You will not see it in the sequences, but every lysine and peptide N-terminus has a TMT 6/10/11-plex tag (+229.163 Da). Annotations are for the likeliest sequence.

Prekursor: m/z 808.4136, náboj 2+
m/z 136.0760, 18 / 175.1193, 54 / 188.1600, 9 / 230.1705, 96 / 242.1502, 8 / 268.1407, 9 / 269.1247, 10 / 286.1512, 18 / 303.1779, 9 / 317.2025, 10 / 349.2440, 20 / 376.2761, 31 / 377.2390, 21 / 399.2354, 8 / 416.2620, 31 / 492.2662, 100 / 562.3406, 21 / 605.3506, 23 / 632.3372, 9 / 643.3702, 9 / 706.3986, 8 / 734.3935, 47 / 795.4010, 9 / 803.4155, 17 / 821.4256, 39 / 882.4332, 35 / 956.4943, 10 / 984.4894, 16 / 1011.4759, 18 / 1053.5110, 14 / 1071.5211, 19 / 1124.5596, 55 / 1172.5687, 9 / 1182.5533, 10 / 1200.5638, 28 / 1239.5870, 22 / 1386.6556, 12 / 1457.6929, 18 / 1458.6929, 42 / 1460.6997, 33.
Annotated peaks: immonium Y 136.0760, y1 175.1193, intact tag 230.1705, internal-LQ 242.1502, y2-NH3 286.1512, y2 303.1779, a1 349.2440, b1 377.2390, y3-NH3 399.2354, y3 416.2620, b2 492.2662, b3 605.3506, y5 632.3372, a4 706.3986, b4 734.3935, y6 795.4010, b5-H2O 803.4155, b5 821.4256, y7 882.4332, a6 956.4943, b6 984.4894, y8 1011.4759, b7-H2O 1053.5110, b7 1071.5211, y9 1124.5596, a8 1172.5687, b8-H2O 1182.5533, b8 1200.5638, y10 1239.5870
Top hit: FDIESYSELQR
Certainty: 0.99
Elemental formula: C69[13C]4H111N16[15N]O24
Calculated mass: 1614.8092 Da
Share of listed intensity explained: 79%
Backbone bonds with an ion: 10 of 10
Observed mass: 1614.813 Da
Residues whose order the peaks leave open: none

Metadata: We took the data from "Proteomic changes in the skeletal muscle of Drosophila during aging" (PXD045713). Material from Drosophila melanogaster was analysed. The enzyme used for digestion was trypsin. Instrument and fragmentation method: Orbitrap Fusion, HCD.